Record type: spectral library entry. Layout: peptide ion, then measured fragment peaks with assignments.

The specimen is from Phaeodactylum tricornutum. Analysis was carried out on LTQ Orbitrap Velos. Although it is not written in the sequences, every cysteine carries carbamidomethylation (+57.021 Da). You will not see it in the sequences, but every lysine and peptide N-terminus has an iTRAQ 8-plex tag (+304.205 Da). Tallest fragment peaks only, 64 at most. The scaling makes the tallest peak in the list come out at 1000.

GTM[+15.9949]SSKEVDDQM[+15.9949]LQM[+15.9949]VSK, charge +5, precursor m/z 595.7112
(141.094; 60)
(143.100; 61)
(145.100; 92)
(145.109; 59)
(153.106; 56)
(153.111; 77)
(157.061; 57)
(159.104; 56)
(201.183; 169)
(203.183; 109)
(219.116; 83)
(219.194; 303)
(221.194; 196)
(242.150; 61) internal LQ
(259.075; 61)
(269.677; 66) y2^2+
(276.101; 60) internal QM[+15.9949]
(296.655; 444)
(305.214; 149) cleaved tag
(305.662; 87)
(322.241; 91)
(340.170; 113)
(359.120; 69) internal DDQ
(362.231; 64) b1
(369.690; 69)
(374.684; 83)
(378.894; 57)
(383.689; 85)
(389.186; 104) internal QM[+15.9949]L
(394.224; 75)
(400.228; 133)
(443.240; 89)
(445.266; 254) b2-H2O
(447.750; 91) y5-H2O^2+
(451.316; 310) y1
(463.279; 241) b2
(483.740; 62)
(506.155; 95) internal DDQM[+15.9949]
(537.346; 65)
(538.347; 1000) y2
(562.354; 60) internal KE
(565.361; 59)
(608.841; 255) b6^2+
(610.314; 131) b3
(637.415; 383) y3
(650.647; 81)
(673.363; 397) b7^2+
(679.335; 97) b4-H2O
(720.451; 107) y4-CH4SO
(722.899; 159) b8^2+
(736.409; 79) internal SSKE
(767.743; 69)
(780.418; 67)
(784.452; 255) y4
(831.482; 72)
(837.922; 82) b10^2+
(895.483; 88) y5-NH3
(901.956; 57) b11^2+
(902.454; 72) b11^2+ M+1
(912.511; 161) y5
(975.467; 110) b12^2+
(1025.591; 61) y6
(1817.719; 134)
(1859.874; 68)
Assignment confidence: 99%

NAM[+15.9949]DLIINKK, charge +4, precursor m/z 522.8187
(110.071; 66)
(136.076; 121)
(141.094; 55)
(141.103; 53)
(143.100; 59)
(145.101; 44)
(145.110; 43)
(147.110; 49)
(149.117; 66)
(199.181; 43)
(201.124; 57)
(201.183; 218)
(203.184; 98)
(205.190; 156)
(207.113; 83)
(219.194; 214)
(221.194; 142)
(223.201; 171)
(245.649; 44)
(263.070; 108) internal M[+15.9949]D
(264.657; 59)
(305.205; 84)
(305.215; 74) cleaved tag
(310.653; 41)
(319.166; 88)
(334.107; 58) internal AM[+15.9949]D
(336.167; 44)
(344.681; 182)
(368.166; 57)
(376.679; 188)
(387.225; 73)
(401.222; 47)
(419.253; 279) b1
(433.220; 48)
(442.310; 166) y2^2+
(448.151; 57)
(451.315; 392) y1
(490.290; 334) b2
(490.815; 42) y3-NH3^2+
(498.831; 83)
(499.331; 481) y3^2+
(504.814; 80)
(555.373; 91)
(555.873; 1000) y4^2+
(561.354; 57)
(611.918; 69)
(612.416; 665) y5^2+
(637.324; 63) b3
(644.396; 45)
(668.956; 57) y6^2+
(688.356; 189) b4-CH4SO
(693.456; 54)
(726.471; 156) y7^2+
(751.349; 55)
(752.353; 850) b4
(801.442; 69) b5-CH4SO
(806.539; 139)
(847.450; 99)
(865.437; 398) b5
(892.563; 58)
(919.624; 101)
(978.520; 179) b6
(1859.894; 44)
(1961.741; 101)
Assignment confidence: 99%

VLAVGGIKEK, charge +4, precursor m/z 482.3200
(110.071; 88)
(129.102; 48) internal VG-CO
(139.087; 52)
(141.093; 67)
(143.100; 44)
(143.118; 71)
(145.100; 36)
(145.109; 49)
(149.117; 40)
(153.106; 194)
(153.111; 103)
(157.097; 91) internal VG
(159.104; 45)
(161.111; 48)
(162.114; 61)
(163.098; 32)
(201.183; 165)
(203.184; 94)
(205.190; 57)
(212.103; 46)
(219.194; 196)
(221.195; 128)
(223.201; 95)
(294.702; 72)
(305.204; 90)
(305.216; 84) cleaved tag
(323.217; 59)
(404.278; 292) b1
(420.235; 77)
(433.776; 47)
(446.954; 40) y7^3+
(451.314; 358) y1
(466.805; 114)
(506.330; 44)
(506.831; 309) y3^2+
(517.362; 376) b2
(552.363; 48)
(562.347; 57) y2-H2O
(563.376; 46) y4^2+
(567.305; 35)
(580.357; 127) y2
(585.647; 37)
(587.397; 35)
(588.400; 523) b3
(591.379; 42)
(591.885; 188) y5^2+
(605.353; 49)
(619.895; 100)
(620.395; 1000) y6^2+
(633.351; 39)
(651.430; 80)
(654.338; 63)
(660.430; 49) internal GGIK
(669.428; 41)
(669.930; 273) y7^2+
(686.381; 48)
(686.890; 82)
(687.470; 45) b4
(704.947; 58)
(705.448; 194) y8^2+
(761.989; 46) y9^2+
(801.510; 92) b6
(935.580; 99)
(1021.599; 55)
Assignment confidence: 99%